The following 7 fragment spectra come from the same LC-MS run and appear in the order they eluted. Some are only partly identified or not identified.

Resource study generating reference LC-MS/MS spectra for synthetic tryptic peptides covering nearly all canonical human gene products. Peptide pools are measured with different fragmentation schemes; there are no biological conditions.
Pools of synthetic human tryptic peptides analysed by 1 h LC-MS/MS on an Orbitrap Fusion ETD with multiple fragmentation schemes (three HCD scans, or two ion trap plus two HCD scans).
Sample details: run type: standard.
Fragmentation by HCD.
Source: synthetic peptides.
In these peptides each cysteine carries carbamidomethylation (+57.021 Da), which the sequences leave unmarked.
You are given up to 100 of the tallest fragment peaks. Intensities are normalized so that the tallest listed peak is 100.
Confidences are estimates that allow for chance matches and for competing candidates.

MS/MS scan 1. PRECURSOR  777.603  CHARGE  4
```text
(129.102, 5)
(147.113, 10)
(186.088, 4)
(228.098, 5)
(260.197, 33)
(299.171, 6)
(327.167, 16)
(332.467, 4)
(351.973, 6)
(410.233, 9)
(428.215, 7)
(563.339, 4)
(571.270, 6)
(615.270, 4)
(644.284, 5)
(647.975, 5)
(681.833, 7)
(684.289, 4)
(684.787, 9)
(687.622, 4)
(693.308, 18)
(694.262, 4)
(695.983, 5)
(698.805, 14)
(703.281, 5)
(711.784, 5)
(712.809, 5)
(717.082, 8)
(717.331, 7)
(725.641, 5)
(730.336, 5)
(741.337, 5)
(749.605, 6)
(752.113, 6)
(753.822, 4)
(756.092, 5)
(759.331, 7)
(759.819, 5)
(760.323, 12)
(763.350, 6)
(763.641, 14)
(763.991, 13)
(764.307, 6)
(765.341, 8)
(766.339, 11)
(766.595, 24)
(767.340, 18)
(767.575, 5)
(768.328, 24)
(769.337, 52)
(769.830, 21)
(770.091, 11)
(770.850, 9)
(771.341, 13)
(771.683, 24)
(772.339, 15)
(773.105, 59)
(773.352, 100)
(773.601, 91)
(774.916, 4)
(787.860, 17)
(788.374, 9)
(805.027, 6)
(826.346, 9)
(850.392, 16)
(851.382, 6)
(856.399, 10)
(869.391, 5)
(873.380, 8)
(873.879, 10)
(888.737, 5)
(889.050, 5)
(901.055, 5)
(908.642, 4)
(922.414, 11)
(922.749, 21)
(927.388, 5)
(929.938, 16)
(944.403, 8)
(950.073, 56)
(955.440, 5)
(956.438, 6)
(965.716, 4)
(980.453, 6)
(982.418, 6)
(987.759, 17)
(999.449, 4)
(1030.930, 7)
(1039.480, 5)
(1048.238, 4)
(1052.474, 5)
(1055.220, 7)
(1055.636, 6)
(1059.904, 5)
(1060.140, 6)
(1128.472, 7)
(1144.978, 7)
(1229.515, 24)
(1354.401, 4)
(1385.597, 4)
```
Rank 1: GGEVTDHSVRDQDHPDGQENDSTKNEIK (highly likely, 90%)
Elemental formula: C124H195N41O53
Matched intensity: 48%
Observed mass: 3106.383 Da
Residues the ladder does not order: G2-E3, H7-D13, P15-D16, G17-Q18, E19-D21, S22-T23, K24-E26
Marked peaks:
| m/z | ion |
|---|---|
| 147.113 | y1 |
| 260.197 | y2 |
| 410.233 | y7(2+) |
| 681.833 | y12(2+) |
| 787.860 | y14(2+) |
| 856.399 | y15(2+) |
| 571.270 | y15(3+) |
| 850.392 | y22(3+) |
| 888.737 | y23(3+) |
| 922.414 | y24(3+) |
| 955.440 | y25(3+) |
| 763.350 | y27(4+) |
| 698.805 | b13(2+) |
| 767.340 | b14(2+) |
| 873.380 | b16(2+) |
| 644.284 | b18(3+) |
| 1144.978 | b21(2+) |
| 763.641 | b21(3+) |
| 826.346 | b23(3+) |
| 950.073 | b26(3+) |
| 987.759 | b27(3+) |
| 129.102 | y1-H2O |
| 730.336 | y13-H2O(2+) |
| 773.105 | parent-H2O(4+) |
| 773.352 | parent-NH3(4+) |
| 773.601 | parent-NH3(4+)+i |
| 873.879 | b16(2+)+i |
| 922.749 | y24(3+)+i |

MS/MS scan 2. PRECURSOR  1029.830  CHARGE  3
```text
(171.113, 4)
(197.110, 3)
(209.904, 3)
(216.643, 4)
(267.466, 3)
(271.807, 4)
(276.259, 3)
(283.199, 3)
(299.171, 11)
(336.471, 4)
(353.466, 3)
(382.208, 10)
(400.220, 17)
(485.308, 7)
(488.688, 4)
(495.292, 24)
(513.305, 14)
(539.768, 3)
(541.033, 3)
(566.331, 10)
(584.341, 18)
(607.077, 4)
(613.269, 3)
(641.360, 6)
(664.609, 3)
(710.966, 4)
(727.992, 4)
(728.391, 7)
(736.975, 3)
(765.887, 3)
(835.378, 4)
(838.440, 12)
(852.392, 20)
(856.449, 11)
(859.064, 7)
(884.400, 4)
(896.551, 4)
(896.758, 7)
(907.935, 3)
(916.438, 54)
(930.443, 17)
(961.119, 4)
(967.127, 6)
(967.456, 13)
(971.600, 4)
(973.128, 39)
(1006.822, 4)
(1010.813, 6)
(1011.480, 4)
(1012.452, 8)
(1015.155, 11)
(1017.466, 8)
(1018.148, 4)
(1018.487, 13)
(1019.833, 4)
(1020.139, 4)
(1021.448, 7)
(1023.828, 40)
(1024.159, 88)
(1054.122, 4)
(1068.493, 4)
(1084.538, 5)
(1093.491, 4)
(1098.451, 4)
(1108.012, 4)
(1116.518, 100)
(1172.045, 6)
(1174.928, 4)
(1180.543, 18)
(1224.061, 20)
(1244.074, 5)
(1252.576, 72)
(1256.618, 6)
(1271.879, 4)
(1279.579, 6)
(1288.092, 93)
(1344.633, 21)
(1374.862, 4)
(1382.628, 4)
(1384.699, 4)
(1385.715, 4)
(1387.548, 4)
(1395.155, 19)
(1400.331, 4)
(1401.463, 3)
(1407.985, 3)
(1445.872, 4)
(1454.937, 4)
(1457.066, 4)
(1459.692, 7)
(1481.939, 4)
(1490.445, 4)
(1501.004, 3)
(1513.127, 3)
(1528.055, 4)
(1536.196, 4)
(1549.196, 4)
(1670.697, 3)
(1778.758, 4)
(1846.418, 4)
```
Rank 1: AVQTLAGSQPTSDKPSQRPSESTNCSPTR (highly likely, 90%)
Elemental formula: C124H207N41O49S
Matched intensity: 73%
Observed mass: 3086.468 Da
Residues the ladder does not order: A1-V2, P10-T11, S12-D13, P15-S22, T23-R29
Marked peaks:
| m/z | ion |
|---|---|
| 835.378 | y7 |
| 852.392 | y15(2+) |
| 916.438 | y16(2+) |
| 1017.466 | y18(2+) |
| 1116.518 | y20(2+) |
| 1180.543 | y21(2+) |
| 1224.061 | y22(2+) |
| 1252.576 | y23(2+) |
| 1288.092 | y24(2+) |
| 1344.633 | y25(2+) |
| 1395.155 | y26(2+) |
| 930.443 | y26(3+) |
| 973.128 | y27(3+) |
| 171.113 | b2 |
| 299.171 | b3 |
| 400.220 | b4 |
| 513.305 | b5 |
| 584.341 | b6 |
| 641.360 | b7 |
| 728.391 | b8 |
| 856.449 | b9 |
| 1256.618 | b13 |
| 1384.699 | b14 |
| 1108.012 | y20-NH3(2+) |
| 1172.045 | y21-NH3(2+) |
| 1279.579 | y24-NH3(2+) |
| 382.208 | b4-H2O |
| 495.292 | b5-H2O |
| 566.331 | b6-H2O |
| 838.440 | b9-H2O |
| 485.308 | a5 |
| 1023.828 | parent-H2O(3+) |
| 1024.159 | parent-NH3(3+) |

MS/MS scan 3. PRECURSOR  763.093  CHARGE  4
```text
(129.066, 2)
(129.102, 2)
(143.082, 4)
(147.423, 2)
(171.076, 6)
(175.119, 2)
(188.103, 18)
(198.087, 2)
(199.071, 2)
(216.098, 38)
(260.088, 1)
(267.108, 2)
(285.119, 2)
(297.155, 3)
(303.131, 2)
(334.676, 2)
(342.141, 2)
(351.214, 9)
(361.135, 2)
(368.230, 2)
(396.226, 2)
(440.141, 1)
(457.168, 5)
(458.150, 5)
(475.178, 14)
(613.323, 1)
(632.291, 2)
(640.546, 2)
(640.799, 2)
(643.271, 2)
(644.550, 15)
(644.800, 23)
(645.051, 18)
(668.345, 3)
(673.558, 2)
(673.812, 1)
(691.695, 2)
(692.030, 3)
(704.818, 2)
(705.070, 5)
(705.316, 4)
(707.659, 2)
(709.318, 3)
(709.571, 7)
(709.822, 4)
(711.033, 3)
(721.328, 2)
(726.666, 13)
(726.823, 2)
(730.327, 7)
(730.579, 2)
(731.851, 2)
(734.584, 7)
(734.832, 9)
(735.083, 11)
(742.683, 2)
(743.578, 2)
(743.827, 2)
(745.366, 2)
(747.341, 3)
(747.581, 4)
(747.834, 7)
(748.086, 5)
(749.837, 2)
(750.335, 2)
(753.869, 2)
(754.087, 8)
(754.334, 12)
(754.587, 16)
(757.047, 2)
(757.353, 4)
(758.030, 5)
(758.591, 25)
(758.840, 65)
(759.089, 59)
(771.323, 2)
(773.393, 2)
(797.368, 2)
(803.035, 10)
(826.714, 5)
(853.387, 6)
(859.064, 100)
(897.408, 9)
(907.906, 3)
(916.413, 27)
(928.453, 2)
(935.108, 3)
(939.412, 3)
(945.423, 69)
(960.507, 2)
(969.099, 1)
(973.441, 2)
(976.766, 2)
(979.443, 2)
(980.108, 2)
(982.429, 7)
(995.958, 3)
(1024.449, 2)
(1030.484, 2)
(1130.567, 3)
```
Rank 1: NTSGDPAQTGPEGCRGTMSAEEDARWLR (highly likely, 90%)
Elemental formula: C122H193N41O47S2
Matched intensity: 68%
Observed mass: 3048.343 Da
Residues the ladder does not order: P11-E12, G13-D23, A24-L27
Marked peaks:
| m/z | ion |
|---|---|
| 175.119 | y1 |
| 351.214 | y5(2+) |
| 632.291 | y16(3+) |
| 707.659 | y18(3+) |
| 726.666 | y19(3+) |
| 803.035 | y21(3+) |
| 826.714 | y22(3+) |
| 859.064 | y23(3+) |
| 897.408 | y24(3+) |
| 916.413 | y25(3+) |
| 945.423 | y26(3+) |
| 709.318 | y26(4+) |
| 734.584 | y27(4+) |
| 216.098 | b2 |
| 303.131 | b3 |
| 475.178 | b5 |
| 643.271 | b7 |
| 771.323 | b8 |
| 673.812 | y11-NH3(2+) |
| 198.087 | b2-H2O |
| 199.071 | b2-NH3 |
| 285.119 | b3-H2O |
| 342.141 | b4-H2O |
| 457.168 | b5-H2O |
| 458.150 | b5-NH3 |
| 188.103 | a2 |
| 758.591 | parent-H2O(4+) |
| 758.840 | parent-NH3(4+) |
| 260.088 | internal SGD |
| 297.155 | internal PAQ |
| 361.135 | internal TSGD |
| 709.571 | y26(4+)+i |
| 709.822 | y26(4+)+2i |
| 734.832 | y27(4+)+i |
| 735.083 | y27(4+)+2i |
| 759.089 | parent-NH3(4+)+i |

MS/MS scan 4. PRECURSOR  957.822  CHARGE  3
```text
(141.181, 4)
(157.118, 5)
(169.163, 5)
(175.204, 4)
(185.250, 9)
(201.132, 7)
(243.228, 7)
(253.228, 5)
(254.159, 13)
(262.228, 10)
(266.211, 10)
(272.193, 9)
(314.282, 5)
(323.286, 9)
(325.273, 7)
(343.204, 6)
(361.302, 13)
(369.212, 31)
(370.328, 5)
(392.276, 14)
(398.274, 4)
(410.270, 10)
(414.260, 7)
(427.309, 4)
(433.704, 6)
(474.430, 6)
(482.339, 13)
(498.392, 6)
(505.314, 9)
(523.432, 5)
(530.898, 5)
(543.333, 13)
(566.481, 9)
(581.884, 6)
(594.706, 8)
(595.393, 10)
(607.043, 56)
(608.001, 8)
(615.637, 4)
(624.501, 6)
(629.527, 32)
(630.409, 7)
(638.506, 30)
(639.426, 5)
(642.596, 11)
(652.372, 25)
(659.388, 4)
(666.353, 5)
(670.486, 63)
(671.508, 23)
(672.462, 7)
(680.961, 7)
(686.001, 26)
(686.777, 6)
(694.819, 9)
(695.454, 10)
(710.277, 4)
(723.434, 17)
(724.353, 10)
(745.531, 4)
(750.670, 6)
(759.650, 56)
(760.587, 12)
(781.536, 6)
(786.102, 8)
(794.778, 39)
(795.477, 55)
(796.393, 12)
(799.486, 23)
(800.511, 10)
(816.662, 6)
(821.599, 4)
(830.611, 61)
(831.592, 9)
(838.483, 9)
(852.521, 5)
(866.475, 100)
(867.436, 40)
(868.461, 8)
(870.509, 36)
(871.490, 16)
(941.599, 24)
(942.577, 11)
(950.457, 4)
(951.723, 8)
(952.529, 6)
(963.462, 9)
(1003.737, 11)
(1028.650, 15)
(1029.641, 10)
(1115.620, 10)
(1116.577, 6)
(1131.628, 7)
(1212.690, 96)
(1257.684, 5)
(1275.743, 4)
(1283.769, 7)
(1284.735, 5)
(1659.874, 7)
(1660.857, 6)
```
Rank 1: RPDPEAEAPPAGSIEAAPSSAAEPVIVSR (about even, 60%)
Observed mass: 2870.444 Da
Marked peaks:
| m/z | ion |
|---|---|
| 799.486 | y7 |
| 870.509 | y8 |
| 1115.620 | y11 |
| 254.159 | b2 |
| 433.704 | b8(2+) |
| 963.462 | b9 |
| 343.204 | y3-H2O |

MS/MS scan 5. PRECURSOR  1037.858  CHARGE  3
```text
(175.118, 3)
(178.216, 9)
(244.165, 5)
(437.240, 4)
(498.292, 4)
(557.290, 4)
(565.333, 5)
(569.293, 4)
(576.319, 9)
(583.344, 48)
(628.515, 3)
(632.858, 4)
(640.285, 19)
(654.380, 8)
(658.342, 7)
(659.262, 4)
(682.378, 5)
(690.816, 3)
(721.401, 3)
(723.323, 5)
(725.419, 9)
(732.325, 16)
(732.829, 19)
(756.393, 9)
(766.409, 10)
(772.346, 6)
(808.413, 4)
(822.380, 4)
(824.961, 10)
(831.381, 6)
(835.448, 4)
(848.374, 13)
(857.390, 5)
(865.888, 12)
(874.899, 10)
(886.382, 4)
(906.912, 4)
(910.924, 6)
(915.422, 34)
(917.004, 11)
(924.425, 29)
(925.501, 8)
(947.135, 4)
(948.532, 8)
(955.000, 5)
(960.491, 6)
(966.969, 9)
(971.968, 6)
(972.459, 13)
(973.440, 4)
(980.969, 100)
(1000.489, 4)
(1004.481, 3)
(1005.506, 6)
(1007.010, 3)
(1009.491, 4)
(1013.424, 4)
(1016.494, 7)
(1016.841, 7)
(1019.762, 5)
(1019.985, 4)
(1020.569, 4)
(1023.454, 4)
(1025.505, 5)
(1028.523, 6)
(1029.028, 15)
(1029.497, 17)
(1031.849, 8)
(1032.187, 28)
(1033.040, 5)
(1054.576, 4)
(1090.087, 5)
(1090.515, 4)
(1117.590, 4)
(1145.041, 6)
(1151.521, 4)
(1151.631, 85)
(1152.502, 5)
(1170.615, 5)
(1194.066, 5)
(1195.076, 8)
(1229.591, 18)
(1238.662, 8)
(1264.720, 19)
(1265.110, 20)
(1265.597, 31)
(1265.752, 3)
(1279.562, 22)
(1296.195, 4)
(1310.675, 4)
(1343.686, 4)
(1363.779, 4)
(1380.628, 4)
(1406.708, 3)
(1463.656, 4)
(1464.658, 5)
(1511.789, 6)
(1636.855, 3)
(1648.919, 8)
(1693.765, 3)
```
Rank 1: VCDFHLNHQQPSPTSVLPTEVAAPPLEK (almost certain, 99%)
Elemental formula: C138H215N37O43S
Matched intensity: 67%
Observed mass: 3110.552 Da
Residues the ladder does not order: V1-H5, P11-S12, P13-T14, T19-V21, P24-K28
Marked peaks:
| m/z | ion |
|---|---|
| 583.344 | y5 |
| 654.380 | y6 |
| 725.419 | y7 |
| 1054.576 | y10 |
| 1151.631 | y11 |
| 576.319 | y11(2+) |
| 1264.720 | y12 |
| 632.858 | y12(2+) |
| 1363.779 | y13 |
| 1648.919 | y16 |
| 824.961 | y16(2+) |
| 917.004 | y18(2+) |
| 1170.615 | y22(2+) |
| 659.262 | b5 |
| 772.346 | b6 |
| 886.382 | b7 |
| 1023.454 | b8 |
| 1151.521 | b9 |
| 1279.562 | b10 |
| 640.285 | b10(2+) |
| 1463.656 | b12 |
| 732.325 | b12(2+) |
| 831.381 | b14(2+) |
| 874.899 | b15(2+) |
| 924.425 | b16(2+) |
| 980.969 | b17(2+) |
| 1029.497 | b18(2+) |
| 1194.066 | b21(2+) |
| 1229.591 | b22(2+) |
| 1265.110 | b23(2+) |
| 565.333 | y5-H2O |
| 723.323 | b12-H2O(2+) |
| 822.380 | b14-H2O(2+) |
| 865.888 | b15-H2O(2+) |
| 915.422 | b16-H2O(2+) |
| 971.968 | b17-H2O(2+) |
| 972.459 | b17-NH3(2+) |
| 1031.849 | parent-H2O(3+) |
| 1032.187 | parent-NH3(3+) |
| 437.240 | internal PPLE |
| 498.292 | internal PTSVL |
| 569.293 | internal PSPTSV |
| 732.829 | b12(2+)+i |
| 1464.658 | b12+i |

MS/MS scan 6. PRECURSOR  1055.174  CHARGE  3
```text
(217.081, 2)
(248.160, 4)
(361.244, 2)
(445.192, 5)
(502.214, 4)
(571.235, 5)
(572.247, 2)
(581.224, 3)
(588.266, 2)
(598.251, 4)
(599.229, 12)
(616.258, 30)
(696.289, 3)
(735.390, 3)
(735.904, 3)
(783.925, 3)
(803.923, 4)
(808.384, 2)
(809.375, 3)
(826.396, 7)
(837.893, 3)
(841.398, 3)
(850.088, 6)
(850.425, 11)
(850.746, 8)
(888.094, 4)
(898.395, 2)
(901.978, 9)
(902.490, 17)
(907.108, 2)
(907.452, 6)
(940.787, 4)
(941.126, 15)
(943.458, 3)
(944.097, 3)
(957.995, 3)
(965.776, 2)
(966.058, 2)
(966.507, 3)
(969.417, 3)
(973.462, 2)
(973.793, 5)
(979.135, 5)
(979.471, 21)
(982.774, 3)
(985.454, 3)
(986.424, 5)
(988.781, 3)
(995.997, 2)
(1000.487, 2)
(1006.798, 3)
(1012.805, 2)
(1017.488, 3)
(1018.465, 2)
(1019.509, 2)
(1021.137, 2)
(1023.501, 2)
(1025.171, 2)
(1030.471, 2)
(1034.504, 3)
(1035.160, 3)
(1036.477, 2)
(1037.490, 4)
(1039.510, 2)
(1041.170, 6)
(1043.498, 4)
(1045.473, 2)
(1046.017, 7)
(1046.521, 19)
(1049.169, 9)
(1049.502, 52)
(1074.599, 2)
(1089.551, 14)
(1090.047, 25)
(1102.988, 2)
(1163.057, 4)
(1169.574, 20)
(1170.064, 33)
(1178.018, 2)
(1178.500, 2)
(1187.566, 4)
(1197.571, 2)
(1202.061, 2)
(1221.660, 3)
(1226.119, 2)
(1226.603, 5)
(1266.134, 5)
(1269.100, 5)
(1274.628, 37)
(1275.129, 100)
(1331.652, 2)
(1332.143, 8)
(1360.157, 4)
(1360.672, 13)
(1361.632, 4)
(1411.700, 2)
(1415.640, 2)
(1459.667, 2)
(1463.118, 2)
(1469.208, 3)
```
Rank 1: LDDTGNPICSCQPVHTFFGGPTCKLLTK (almost certain, 99%)
Elemental formula: C137H215N37O43S3
Matched intensity: 56%
Observed mass: 3162.500 Da
Residues the ladder does not order: L1-D2, C11-Q12, P13-V14, G19-L25, T27-K28
Marked peaks:
| m/z | ion |
|---|---|
| 248.160 | y2 |
| 361.244 | y3 |
| 1074.599 | y10 |
| 1221.660 | y11 |
| 735.390 | y13(2+) |
| 803.923 | y14(2+) |
| 901.978 | y16(2+) |
| 1046.017 | y18(2+) |
| 1089.551 | y19(2+) |
| 1169.574 | y20(2+) |
| 1226.119 | y21(2+) |
| 1274.628 | y22(2+) |
| 1331.652 | y23(2+) |
| 1360.157 | y24(2+) |
| 940.787 | y25(3+) |
| 979.135 | y26(3+) |
| 445.192 | b4 |
| 502.214 | b5 |
| 616.258 | b6 |
| 826.396 | b8 |
| 986.424 | b9 |
| 898.395 | b16(2+) |
| 1045.473 | b18(2+) |
| 1266.134 | y22-NH3(2+) |
| 1459.667 | y26-NH3(2+) |
| 598.251 | b6-H2O |
| 599.229 | b6-NH3 |
| 696.289 | b7-NH3 |
| 808.384 | b8-H2O |
| 809.375 | b8-NH3 |
| 588.266 | a6 |
| 1049.169 | parent-H2O(3+) |
| 1049.502 | parent-NH3(3+) |
| 1090.047 | y19(2+)+i |
| 1275.129 | y22(2+)+i |

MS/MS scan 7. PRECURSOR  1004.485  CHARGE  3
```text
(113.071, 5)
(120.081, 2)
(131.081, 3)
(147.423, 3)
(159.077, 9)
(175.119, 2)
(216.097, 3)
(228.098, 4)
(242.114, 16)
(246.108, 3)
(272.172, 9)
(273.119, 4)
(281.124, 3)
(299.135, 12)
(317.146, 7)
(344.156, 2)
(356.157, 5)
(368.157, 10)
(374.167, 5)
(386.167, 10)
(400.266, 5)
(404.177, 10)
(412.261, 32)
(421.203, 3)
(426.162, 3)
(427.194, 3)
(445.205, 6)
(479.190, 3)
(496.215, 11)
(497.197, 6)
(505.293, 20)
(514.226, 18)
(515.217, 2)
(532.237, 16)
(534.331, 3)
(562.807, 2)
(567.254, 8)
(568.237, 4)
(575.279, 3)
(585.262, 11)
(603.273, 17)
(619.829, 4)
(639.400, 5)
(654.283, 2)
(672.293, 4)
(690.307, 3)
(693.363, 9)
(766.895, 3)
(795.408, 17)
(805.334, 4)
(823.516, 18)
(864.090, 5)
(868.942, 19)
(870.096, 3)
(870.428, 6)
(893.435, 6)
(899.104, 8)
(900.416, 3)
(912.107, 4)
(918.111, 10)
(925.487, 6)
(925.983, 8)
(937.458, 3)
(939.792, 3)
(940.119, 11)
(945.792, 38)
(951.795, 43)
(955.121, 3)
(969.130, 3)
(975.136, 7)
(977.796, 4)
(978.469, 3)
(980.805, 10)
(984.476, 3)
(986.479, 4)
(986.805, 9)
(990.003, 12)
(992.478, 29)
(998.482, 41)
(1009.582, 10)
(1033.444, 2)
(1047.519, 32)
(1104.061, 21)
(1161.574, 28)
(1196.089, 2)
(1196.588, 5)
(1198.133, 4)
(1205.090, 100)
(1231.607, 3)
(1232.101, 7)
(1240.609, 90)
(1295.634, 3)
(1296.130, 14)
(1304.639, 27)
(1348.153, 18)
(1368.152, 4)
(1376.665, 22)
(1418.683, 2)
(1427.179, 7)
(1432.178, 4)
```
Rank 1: ASTGSQASDIDEIFGFFNDGEPPTKKPR (almost certain, 99%)
Elemental formula: C132H199N35O46
Matched intensity: 77%
Observed mass: 3010.433 Da
Residues the ladder does not order: G20-E21, P22-K25
Marked peaks:
| m/z | ion |
|---|---|
| 175.119 | y1 |
| 272.172 | y2 |
| 400.266 | y3 |
| 823.516 | y7 |
| 412.261 | y7(2+) |
| 1009.582 | y9 |
| 505.293 | y9(2+) |
| 562.807 | y10(2+) |
| 619.829 | y11(2+) |
| 693.363 | y12(2+) |
| 766.895 | y13(2+) |
| 795.408 | y14(2+) |
| 868.942 | y15(2+) |
| 925.487 | y16(2+) |
| 990.003 | y17(2+) |
| 1047.519 | y18(2+) |
| 1104.061 | y19(2+) |
| 1161.574 | y20(2+) |
| 1205.090 | y21(2+) |
| 1240.609 | y22(2+) |
| 1304.639 | y23(2+) |
| 1348.153 | y24(2+) |
| 1376.665 | y25(2+) |
| 918.111 | y25(3+) |
| 1427.179 | y26(2+) |
| 951.795 | y26(3+) |
| 980.805 | y27(3+) |
| 159.077 | b2 |
| 317.146 | b4 |
| 404.177 | b5 |
| 532.237 | b6 |
| 603.273 | b7 |
| 690.307 | b8 |
| 805.334 | b9 |
| 1033.444 | b11 |
| 1196.089 | y21-H2O(2+) |
| 1231.607 | y22-H2O(2+) |
| 1232.101 | y22-NH3(2+) |
| 1295.634 | y23-H2O(2+) |
| 1296.130 | y23-NH3(2+) |
| 1368.152 | y25-NH3(2+) |
| 1418.683 | y26-NH3(2+) |
| 242.114 | b3-H2O |
| 299.135 | b4-H2O |
| 386.167 | b5-H2O |
| 514.226 | b6-H2O |
| 585.262 | b7-H2O |
| 672.293 | b8-H2O |
| 131.081 | a2 |
| 575.279 | a7 |
| 998.482 | parent-H2O(3+) |
| 216.097 | internal SQ |
| 228.098 | internal STG-H2O |
| 246.108 | internal STG |
| 273.119 | internal GSQ |
| 344.156 | internal GSQA |
| 374.167 | internal TGSQ |
| 120.081 | imm(F) |
| 925.983 | y16(2+)+i |
| 1196.588 | y21-H2O(2+)+i |